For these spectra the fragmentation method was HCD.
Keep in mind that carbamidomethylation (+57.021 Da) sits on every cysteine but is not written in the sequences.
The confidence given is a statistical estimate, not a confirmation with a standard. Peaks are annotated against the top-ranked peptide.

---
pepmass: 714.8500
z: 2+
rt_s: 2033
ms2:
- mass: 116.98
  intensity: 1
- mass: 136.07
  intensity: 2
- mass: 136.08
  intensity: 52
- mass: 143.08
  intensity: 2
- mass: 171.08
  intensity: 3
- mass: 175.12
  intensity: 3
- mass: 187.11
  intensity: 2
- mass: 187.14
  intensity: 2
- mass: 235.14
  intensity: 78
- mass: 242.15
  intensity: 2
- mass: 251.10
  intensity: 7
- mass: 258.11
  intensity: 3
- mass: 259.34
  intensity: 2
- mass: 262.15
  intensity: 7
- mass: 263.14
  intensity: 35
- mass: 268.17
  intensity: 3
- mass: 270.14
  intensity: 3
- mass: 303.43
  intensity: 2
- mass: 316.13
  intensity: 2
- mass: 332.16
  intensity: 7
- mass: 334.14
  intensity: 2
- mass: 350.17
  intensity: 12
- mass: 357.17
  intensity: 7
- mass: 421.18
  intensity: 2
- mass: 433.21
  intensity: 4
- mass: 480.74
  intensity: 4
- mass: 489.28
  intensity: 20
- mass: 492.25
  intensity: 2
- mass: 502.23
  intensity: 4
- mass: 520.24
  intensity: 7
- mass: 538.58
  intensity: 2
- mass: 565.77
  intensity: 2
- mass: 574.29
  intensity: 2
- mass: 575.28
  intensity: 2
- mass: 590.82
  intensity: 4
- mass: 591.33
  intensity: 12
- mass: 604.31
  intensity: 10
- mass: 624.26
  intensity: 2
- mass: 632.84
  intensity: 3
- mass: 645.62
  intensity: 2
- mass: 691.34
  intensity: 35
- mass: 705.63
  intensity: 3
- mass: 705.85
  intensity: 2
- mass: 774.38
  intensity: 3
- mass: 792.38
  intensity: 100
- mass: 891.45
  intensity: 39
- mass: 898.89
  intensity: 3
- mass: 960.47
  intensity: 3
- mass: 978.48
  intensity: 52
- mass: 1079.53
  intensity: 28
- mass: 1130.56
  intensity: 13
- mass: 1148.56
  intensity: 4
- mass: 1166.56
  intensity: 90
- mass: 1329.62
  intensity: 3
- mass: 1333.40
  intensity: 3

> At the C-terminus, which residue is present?
Residue: arginine (R).

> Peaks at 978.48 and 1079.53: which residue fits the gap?
They sit 101.05 apart, and that matches threonine (T) (residue mass 101.05).

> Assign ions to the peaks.
y1 +R = 175.12 | y2 +S = 262.15 | y4 +NL = 489.28 | y5 +D = 604.31 | y6 +S = 691.34 | y7 +T = 792.38 | y8 +V = 891.45 | y9 +S = 978.48 | y10 +T = 1079.53 | y11 +S = 1166.56 | y12 +Y = 1329.62 | b2 +VY = 263.14 | b3 +S = 350.17 | y7-H2O = 774.38 | y9-H2O = 960.47 | y9-H2O++ = 480.74 | y11-H2O = 1148.56 | b3-H2O = 332.16 | b4-H2O = 433.21 | b5-H2O = 520.24 | a2 = 235.14 | internal SV = 187.11 | internal YS = 251.10 | imm Y = 136.08

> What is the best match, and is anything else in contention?
VYSTSVTSDNLSR
Match confidence: confident

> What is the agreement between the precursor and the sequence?
Theoretical m/z 714.8519; mass error -2.7 ppm.

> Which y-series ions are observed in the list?
y1, y2, y4, y5, y6, y7, y8, y9, y10, y11 and y12.